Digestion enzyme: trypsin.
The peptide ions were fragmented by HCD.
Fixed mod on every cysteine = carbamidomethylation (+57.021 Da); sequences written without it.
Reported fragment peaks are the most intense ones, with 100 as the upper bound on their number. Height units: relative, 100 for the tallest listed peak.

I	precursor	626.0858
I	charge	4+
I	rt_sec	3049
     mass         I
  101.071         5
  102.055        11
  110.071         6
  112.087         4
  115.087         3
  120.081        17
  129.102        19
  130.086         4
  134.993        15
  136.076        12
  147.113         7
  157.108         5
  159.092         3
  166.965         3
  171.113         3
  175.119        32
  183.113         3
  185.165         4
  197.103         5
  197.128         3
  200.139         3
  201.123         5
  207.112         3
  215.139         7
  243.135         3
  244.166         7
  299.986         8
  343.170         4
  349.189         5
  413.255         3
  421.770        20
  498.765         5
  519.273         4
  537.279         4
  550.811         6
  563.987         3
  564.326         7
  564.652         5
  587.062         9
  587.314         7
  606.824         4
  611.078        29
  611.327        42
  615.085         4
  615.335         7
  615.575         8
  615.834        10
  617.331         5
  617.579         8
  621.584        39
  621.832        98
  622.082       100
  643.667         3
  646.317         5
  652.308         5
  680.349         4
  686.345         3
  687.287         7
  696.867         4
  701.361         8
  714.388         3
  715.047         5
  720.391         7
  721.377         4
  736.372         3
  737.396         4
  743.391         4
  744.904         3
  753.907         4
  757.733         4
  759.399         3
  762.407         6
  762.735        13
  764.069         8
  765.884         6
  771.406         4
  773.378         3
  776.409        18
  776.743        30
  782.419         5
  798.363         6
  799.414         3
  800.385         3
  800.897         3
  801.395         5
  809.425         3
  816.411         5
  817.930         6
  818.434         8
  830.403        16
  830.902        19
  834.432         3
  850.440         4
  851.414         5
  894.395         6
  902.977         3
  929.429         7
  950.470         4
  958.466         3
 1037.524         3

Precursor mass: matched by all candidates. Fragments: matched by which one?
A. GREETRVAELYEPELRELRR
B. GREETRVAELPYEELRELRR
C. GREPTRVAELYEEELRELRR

C.

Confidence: 99%
Fragment matches: 102.055 immonium E, 112.087 immonium R-NH3, 136.076 immonium Y, 157.108 y1-H2O, 175.119 y1, 197.103 b2-NH3, 343.170 b3, 349.189 b6^2, 413.255 y6-NH3^2, 421.770 y6^2, 498.765 b9^2, 550.811 y8^2, 606.824 y9-NH3^2, 615.335 y9^2, 615.834 y9^2 iso1, 621.584 prec-H2O^4, 621.832 prec-NH3^4, 622.082 prec-NH3^4 iso1, 643.667 b16^3, 680.349 b6-NH3, 696.867 y10^2, 701.361 b12^2, 720.391 y17^3, 765.884 b13^2, 776.409 b19^3, 776.743 b19^3 iso1, 817.930 y12^2, 818.434 y12^2 iso1, 830.403 b14^2, 830.902 b14^2 iso1, 902.977 y14^2